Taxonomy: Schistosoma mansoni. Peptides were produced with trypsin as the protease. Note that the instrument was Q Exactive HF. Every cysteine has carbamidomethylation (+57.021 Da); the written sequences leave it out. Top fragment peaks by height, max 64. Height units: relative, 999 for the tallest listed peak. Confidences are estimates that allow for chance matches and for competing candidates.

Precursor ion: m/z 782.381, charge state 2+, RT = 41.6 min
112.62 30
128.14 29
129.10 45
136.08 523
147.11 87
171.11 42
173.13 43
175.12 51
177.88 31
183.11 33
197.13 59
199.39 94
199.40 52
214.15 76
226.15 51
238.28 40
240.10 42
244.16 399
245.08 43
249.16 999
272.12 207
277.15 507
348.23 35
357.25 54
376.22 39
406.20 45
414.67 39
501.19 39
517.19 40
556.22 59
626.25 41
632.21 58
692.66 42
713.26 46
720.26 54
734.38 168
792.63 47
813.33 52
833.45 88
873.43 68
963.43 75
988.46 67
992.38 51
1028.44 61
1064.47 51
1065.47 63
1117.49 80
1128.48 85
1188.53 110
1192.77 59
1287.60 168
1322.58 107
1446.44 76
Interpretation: YIVAEDGQSEDIPK
P(correct): 99%
Modifications: none; Molecular formula: C68H106N16O26; Bond coverage: 9 of 13; From protein: Amine oxidase (A0A3Q0KSH7); Protein's organism: Schistosoma mansoni; Measured neutral mass: 1562.747 Da
Annotated peaks: y1 147.11; y2 244.16; y3 357.25; y8 873.43; y9 988.46; y10 1117.49; y11 1188.53; y12 1287.60; b2 277.15; b3 376.22; b9 963.43; y1-18 129.10; y2-18 226.15; a2 249.16; a3 348.23; internal-VA 171.11; internal-ED 245.08; immonium Y 136.08